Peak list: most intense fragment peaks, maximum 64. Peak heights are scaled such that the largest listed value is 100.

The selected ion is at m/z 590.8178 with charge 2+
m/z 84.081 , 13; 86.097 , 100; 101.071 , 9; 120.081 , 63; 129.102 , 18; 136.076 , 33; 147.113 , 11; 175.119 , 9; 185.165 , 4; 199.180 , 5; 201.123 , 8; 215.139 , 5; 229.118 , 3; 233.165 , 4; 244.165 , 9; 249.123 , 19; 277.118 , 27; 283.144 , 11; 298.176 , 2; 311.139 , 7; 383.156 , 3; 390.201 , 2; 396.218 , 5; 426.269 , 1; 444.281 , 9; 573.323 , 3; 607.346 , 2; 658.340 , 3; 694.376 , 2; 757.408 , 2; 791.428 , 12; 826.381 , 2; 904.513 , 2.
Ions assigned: y(1) 147.11; y(4) 444.28; y(5) 607.35; y(6) 694.38; y(7) 791.43; y(7)²⁺ 396.22; y(8) 904.51; b(2) 277.12; b(3) 390.20; y(1)-H2O 129.10; y(4)-H2O 426.27; a(2) 249.12; internal-SL 201.12; internal-LPS 298.18; Imm-K-NH3 84.08; Imm-L/I 86.10; Imm-F 120.08; Imm-Y 136.08
Leading candidate: FELPSYPSLK (99%)
Chemical formula: C57H85N11O16; Explained intensity: 81%; Cleavages seen: 6 of 9

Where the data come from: Proteolysis: trypsin. The peptides were measured on Q Exactive HF.